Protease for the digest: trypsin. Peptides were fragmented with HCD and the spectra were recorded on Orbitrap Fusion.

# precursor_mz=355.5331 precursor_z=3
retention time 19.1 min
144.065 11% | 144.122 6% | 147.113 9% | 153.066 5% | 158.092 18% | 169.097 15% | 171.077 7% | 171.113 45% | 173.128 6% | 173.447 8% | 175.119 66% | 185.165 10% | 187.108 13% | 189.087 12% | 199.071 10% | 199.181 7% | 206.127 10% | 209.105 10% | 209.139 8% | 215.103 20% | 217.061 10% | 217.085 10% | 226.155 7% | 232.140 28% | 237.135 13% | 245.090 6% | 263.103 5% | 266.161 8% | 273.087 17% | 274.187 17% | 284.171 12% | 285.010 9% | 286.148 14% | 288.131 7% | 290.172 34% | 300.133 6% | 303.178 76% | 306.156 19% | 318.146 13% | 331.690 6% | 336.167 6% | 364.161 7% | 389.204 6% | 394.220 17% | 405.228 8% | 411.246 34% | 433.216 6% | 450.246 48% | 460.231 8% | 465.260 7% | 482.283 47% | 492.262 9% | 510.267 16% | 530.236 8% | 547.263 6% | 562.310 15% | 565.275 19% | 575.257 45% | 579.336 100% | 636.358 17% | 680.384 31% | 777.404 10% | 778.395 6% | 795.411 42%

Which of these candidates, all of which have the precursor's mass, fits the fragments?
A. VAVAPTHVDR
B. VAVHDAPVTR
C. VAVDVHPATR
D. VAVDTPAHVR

Best fit: D

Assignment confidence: almost certain, 99%
Ions assigned:
158.09	y(1)-NH3
169.10	int. PA
171.11	b(2)
175.12	y(1)
187.11	int. VD-CO
206.13	y(3)^2+
209.11	int. AH
209.14	int. HV-CO
215.10	int. VD
237.14	int. HV
274.19	y(2)
290.17	y(5)^2+
306.16	int. PAH
331.69	y(6)-H2O^2+
389.20	y(7)-H2O^2+
394.22	y(3)-NH3
411.25	y(3)
465.26	y(4)-NH3
482.28	y(4)
562.31	y(5)-NH3
579.34	y(5)
680.38	y(6)
777.40	y(7)-H2O
795.41	y(7)